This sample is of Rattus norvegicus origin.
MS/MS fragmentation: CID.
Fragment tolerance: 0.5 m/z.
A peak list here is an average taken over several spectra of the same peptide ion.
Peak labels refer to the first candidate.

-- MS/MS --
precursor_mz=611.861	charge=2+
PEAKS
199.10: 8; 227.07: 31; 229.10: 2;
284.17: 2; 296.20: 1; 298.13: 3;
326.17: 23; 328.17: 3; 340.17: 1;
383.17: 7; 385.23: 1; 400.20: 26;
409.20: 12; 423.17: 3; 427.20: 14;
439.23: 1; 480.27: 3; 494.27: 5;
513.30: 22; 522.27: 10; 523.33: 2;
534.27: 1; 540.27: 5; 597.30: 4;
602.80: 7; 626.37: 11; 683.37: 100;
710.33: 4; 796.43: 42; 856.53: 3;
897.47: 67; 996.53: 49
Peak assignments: y(4) at 400.20; y(5) at 513.30; y(6) at 626.37; y(7) at 683.37; y(8) at 796.43; y(9) at 897.47; y(10) at 996.53; b(2) at 227.07; b(3) at 326.17; b(4) at 427.20; b(5) at 540.27; b(6) at 597.30; b(7) at 710.33; y(2)-NH3 at 229.10; y(4)-NH3 at 383.17; b(4)-H2O at 409.20; b(5)-H2O at 522.27; a(2) at 199.10; a(3) at 298.13; precursor-H2O²⁺ at 602.80; b(5)-H2O+i at 523.33
Peptide call: PEVTLGILPGAR (confidence 99%)
PTMs: none | Bonds covered: 7 of 11 | From protein: Peroxisomal bifunctional enzyme (Ehhadh, P07896) | Position in protein: 122-133 | Order not shown by the fragments: P1-E2, P9-R12